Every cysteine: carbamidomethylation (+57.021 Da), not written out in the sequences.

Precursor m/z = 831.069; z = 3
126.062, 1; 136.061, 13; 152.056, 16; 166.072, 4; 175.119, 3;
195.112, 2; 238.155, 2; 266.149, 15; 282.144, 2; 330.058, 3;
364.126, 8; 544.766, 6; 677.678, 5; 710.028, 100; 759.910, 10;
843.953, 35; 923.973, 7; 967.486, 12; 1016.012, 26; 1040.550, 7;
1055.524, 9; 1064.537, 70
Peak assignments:
  175.119 y1 +R
  1040.550 y10
  759.910 y14(2+)
  843.953 y16(2+) +PA
  923.973 y17(2+) +C
  967.486 y18(2+) +S
  1016.012 y19(2+) +P
  1064.537 y20(2+) +P
  710.028 y20(3+)
  364.126 b3 +S[+79.9663]PV
  1055.524 y20-18(2+)
  266.149 b3-98
  195.112 PP internal
  282.144 PPS internal
Possible sequences: {"S[+79.9663]PVPPSCPAPQPRPPPPPPPGER": 0.90}
Mods: phosphorylation on S1
Elemental formula: C108H168N31O33PS
Calculated mass: 2490.1879 Da
Bond coverage: 8 of 22
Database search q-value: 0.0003
Protein match: TANK-binding kinase 1-binding protein 1 (TBKBP1, A7MCY6)
Position in protein: 415-437
Neutral mass: 2490.185 Da
Order not shown by the fragments: S1-V3, P8-A9, P10-R13, P14-E22

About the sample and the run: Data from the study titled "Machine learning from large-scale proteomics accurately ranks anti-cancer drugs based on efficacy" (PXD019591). Sample organism: Homo sapiens. Sample details: material: cancer cell line. Cleavage enzyme: trypsin. Instrument | Q Exactive Plus.